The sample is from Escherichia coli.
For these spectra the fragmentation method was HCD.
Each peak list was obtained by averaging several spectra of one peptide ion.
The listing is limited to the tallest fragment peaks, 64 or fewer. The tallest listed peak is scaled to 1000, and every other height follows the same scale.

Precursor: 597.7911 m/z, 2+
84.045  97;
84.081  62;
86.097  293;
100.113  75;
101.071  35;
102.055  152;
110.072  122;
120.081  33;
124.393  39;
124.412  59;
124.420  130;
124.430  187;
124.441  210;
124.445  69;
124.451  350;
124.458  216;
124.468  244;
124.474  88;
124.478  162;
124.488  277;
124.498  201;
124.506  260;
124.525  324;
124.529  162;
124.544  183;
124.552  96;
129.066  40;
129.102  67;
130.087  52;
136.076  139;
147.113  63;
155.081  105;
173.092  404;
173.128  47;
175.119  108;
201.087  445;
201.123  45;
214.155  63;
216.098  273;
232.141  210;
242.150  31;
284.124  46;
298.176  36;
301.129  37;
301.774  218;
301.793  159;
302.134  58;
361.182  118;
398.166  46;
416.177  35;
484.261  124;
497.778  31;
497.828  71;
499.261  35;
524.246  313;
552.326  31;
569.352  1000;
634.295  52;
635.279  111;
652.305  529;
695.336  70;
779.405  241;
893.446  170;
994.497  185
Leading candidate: AETNI[Methyl]QYEGR (0.99)
Modifications: methylation on I5; Formula: C50H79N15O19; Theoretical neutral mass: 1193.5677 Da; Share of listed intensity explained: 38%; Bond coverage: 8 of 9; From protein: D-amino acid dehydrogenase (dadA, P0A6J5); Protein positions: 124-133; Organism: Escherichia coli; Residues whose order the peaks leave open: A1-E2
Ions assigned: 652.31 y5; 201.09 b2; 173.09 a2; 524.25 y4; 86.10 immonium L/I; 779.41 y6; 232.14 y2; 994.50 y8; 893.45 y7; 102.06 immonium E; 136.08 immonium Y; 361.18 y3; 635.28 y5-NH3; 175.12 y1; 84.05 immonium E-H2O; 302.13 b3; 634.30 y5-H2O; 284.12 b3-H2O; 398.17 b4-H2O; 101.07 immonium Q; 416.18 b4